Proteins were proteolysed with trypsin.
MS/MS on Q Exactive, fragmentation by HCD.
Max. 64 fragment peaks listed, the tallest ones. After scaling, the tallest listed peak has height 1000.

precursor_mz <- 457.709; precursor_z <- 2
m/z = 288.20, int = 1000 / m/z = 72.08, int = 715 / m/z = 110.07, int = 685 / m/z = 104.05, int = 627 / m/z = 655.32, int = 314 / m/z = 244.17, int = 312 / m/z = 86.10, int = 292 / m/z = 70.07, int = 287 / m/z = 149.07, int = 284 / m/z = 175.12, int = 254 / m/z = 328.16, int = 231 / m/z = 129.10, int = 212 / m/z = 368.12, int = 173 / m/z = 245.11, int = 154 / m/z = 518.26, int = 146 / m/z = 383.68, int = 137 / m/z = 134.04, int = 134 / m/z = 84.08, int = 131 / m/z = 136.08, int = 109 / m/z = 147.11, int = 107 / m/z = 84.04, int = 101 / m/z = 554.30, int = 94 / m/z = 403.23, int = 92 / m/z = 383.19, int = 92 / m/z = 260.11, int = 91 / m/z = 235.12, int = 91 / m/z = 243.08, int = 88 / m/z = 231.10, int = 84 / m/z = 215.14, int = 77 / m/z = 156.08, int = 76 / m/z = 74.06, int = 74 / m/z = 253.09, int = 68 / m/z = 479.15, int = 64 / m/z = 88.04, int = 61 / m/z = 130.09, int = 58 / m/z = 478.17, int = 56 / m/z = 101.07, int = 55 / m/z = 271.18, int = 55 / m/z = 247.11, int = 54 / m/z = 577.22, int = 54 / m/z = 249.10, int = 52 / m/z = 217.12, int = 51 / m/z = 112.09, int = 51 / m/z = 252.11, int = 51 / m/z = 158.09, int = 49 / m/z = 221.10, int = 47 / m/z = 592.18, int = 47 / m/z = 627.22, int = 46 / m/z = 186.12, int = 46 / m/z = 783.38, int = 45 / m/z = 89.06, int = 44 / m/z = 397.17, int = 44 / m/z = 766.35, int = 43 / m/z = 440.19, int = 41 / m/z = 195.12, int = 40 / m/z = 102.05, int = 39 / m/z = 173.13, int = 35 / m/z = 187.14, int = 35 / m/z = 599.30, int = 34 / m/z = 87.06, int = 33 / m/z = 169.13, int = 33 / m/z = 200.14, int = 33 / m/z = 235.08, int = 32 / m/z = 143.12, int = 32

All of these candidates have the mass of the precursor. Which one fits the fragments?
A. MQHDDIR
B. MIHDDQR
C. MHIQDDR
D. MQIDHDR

Candidate A.

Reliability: high, 99%
Peak identities: 288.20 y2, 110.07 imm H, 104.05 imm M, 655.32 y5, 86.10 imm L/I, 175.12 y1, 328.16 y5++, 368.12 int(HDD), 518.26 y4, 383.68 y6-NH3++, 84.04 imm Q-NH3, 403.23 y3, 383.19 y6-H2O++, 260.11 b2, 243.08 b2-NH3, 253.09 int(HD), 88.04 imm D, 101.07 imm Q, 271.18 y2-NH3, 112.09 imm R-NH3, 158.09 y1-NH3, 627.22 b5, 783.38 y6, 397.17 b3, 766.35 y6-NH3